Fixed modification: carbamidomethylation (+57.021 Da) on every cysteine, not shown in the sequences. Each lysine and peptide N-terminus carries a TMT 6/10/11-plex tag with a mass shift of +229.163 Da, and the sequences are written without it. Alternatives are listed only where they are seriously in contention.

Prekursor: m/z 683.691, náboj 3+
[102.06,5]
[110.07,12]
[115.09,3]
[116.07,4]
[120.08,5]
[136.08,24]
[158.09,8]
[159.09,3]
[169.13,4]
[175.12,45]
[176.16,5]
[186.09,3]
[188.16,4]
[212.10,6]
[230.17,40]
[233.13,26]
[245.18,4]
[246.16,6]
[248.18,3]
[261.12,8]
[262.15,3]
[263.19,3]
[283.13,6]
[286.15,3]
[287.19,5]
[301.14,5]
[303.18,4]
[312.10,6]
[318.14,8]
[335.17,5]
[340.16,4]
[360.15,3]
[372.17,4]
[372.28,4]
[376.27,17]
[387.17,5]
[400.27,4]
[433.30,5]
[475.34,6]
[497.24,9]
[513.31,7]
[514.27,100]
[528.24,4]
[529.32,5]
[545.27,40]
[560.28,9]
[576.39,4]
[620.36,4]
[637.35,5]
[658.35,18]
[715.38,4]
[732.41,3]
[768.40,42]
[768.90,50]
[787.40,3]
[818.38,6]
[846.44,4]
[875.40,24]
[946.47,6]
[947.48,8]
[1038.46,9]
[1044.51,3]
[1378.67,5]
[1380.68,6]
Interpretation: GLEEEEKFDPNQR
ID confidence: very high
Elemental formula: C83[13C]8H143N21[15N]2O30
Monoisotopic mass: 2048.0580 Da
Intensity explained: 53%
Bonds covered: 9 of 12
Protein: ATP-dependent RNA helicase DHX29 (Dhx29, Q6PGC1)
Taxon: Mus musculus
Precursor neutral mass: 2048.051 Da
Order not fixed by the main ion series: E6-K7, F8-D9, P10-N11
Explained peaks: 102.06 (E immonium), 120.08 (F immonium), 158.09 (y1-17), 175.12 (y1), 230.17 (whole tag), 286.15 (y2-17), 287.19 (b1), 303.18 (y2), 340.16 (PNQ internal), 360.15 (FDP internal), 372.17 (LEE internal), 372.28 (a2), 400.27 (b2), 497.24 (y4-17), 514.27 (y4), 529.32 (b3), 620.36 (KFD internal), 637.35 (b7^2), 658.35 (b4), 768.40 (b9^2), 768.90 (b9^2 isotope), 787.40 (b5)

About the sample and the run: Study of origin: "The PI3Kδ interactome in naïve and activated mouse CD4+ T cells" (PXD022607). Taxonomy: Mus musculus. Sample conditions: material: CD4+ T cell blasts; extract: streptavidin affinity purification; mixed: p110δ-AviTag vs control pull-down, unstimulated vs TCR-stimulated. Enzyme: trypsin. The spectra come from Q Exactive Plus, and fragmentation was by HCD.